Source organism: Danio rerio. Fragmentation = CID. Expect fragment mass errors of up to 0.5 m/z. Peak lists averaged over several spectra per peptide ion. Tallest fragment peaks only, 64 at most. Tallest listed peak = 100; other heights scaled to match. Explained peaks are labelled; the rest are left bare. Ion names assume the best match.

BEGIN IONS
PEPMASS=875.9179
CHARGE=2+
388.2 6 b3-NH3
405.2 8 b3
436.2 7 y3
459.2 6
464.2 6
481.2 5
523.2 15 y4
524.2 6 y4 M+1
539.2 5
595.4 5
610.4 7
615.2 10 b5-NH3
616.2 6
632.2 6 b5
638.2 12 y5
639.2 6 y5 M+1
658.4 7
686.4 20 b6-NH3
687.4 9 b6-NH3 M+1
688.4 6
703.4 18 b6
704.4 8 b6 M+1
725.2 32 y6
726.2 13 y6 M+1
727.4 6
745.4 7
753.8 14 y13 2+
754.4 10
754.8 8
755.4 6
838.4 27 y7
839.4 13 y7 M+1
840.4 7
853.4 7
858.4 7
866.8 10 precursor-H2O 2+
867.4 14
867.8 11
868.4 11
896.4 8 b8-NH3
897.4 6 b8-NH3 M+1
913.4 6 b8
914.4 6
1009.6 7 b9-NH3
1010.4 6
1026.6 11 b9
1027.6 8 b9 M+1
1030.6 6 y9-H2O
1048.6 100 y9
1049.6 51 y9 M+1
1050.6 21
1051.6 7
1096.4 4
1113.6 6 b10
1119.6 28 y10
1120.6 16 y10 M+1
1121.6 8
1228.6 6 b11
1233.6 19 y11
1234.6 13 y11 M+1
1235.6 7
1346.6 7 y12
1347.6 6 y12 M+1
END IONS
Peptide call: LMC[Carbamidomethyl]LNAPILSDSTC[Carbamidomethyl]R
Reliability: 0.99
Modified residues: carbamidomethylation on C3 and carbamidomethylation on C14; Formula: C71H123N21O24S3; Calculated mass: 1749.8212 Da; Order not shown by the fragments: L1-M2, P7-I8, T13-R15